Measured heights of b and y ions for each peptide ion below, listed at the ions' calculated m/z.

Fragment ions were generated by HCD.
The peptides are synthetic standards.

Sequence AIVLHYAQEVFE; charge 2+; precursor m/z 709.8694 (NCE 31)
148.060 / 0.25 <y1>
185.128 / 0.14 <b2>
284.197 / 0.07 <b3>
295.129 / 1.00 <y2>
448.753 / 0.07 <b8^2+>
513.274 / 0.16 <b9^2+>
534.340 / 0.16 <b5>
697.403 / 0.30 <b6>
768.440 / 0.20 <b7>
896.499 / 0.25 <b8>
1025.542 / 0.88 <b9>
1124.610 / 0.48 <b10>

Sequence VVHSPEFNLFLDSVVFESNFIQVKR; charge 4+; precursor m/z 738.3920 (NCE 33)
175.119 / 0.32 <y1>
199.144 / 0.07 <b2>
303.214 / 0.21 <y2>
322.216 / 0.02 <y5^2+>
325.169 / 0.05 <b6^2+>
336.203 / 0.24 <b3>
398.703 / 0.04 <b7^2+>
402.282 / 0.19 <y3>
423.235 / 0.40 <b4>
452.772 / 0.02 <y7^2+>
455.725 / 0.28 <b8^2+>
489.277 / 0.02 <y12^3+>
496.288 / 0.16 <y8^2+>
512.267 / 0.21 <b9^2+>
520.288 / 0.02 <b5>
530.341 / 0.39 <y4>
560.809 / 0.13 <y9^2+>
585.801 / 0.04 <b10^2+>
634.343 / 0.45 <y10^2+>
643.425 / 0.28 <y5>
649.330 / 0.36 <b6>
683.878 / 0.51 <y11^2+>
733.412 / 0.12 <y12^2+>
776.928 / 0.23 <y13^2+>
790.493 / 0.22 <y6>
796.399 / 0.21 <b7>
834.441 / 0.36 <y14^2+>
890.983 / 0.36 <y15^2+>
904.536 / 0.23 <y7>
910.442 / 1.00 <b8>
964.517 / 0.21 <y16^2+>
991.568 / 0.75 <y8>
1021.060 / 0.03 <y17^2+>
1023.526 / 0.66 <b9>
1120.611 / 0.67 <y9>
1154.568 / 0.03 <b20^2+>
1170.594 / 0.19 <b10>
1267.679 / 1.00 <y10>
1283.678 / 0.02 <b11>
1366.748 / 0.44 <y11>
1465.816 / 0.03 <y12>
1552.848 / 0.02 <y13>

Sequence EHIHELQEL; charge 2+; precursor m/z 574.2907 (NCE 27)
132.102 / 0.34 <y1>
261.145 / 0.14 <y2>
267.109 / 0.27 <b2>
323.651 / 0.10 <b5^2+>
380.193 / 0.39 <b3>
389.203 / 0.12 <y3>
444.222 / 0.81 <b7^2+>
508.743 / 1.00 <b8^2+>
517.252 / 0.18 <b4>
646.294 / 0.42 <b5>
759.378 / 0.68 <b6>
768.389 / 0.07 <y6>
881.473 / 0.11 <y7>
887.437 / 0.72 <b7>
1016.480 / 0.31 <b8>

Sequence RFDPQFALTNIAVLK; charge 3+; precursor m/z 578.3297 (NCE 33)
147.113 / 0.08 <y1>
258.632 / 0.02 <b4^2+>
260.197 / 0.11 <y2>
304.177 / 0.03 <b2>
322.661 / 0.16 <b5^2+>
359.265 / 0.09 <y3>
379.742 / 0.02 <y7^2+>
396.195 / 0.17 <b6^2+>
419.204 / 0.56 <b3>
430.302 / 0.15 <y4>
431.714 / 0.08 <b7^2+>
436.284 / 0.02 <y8^2+>
488.256 / 0.01 <b8^2+>
516.257 / 0.06 <b4>
538.780 / 0.03 <b9^2+>
543.386 / 0.07 <y5>
644.315 / 1.00 <b5>
652.343 / 0.03 <b11^2+>
657.429 / 0.19 <y6>
715.406 / 0.02 <y13^2+>
758.477 / 0.42 <y7>
791.383 / 0.27 <b6>
862.421 / 0.28 <b7>
871.561 / 0.30 <y8>
942.598 / 0.15 <y9>
975.505 / 0.04 <b8>
1089.667 / 0.07 <y10>
1190.595 / 0.02 <b10>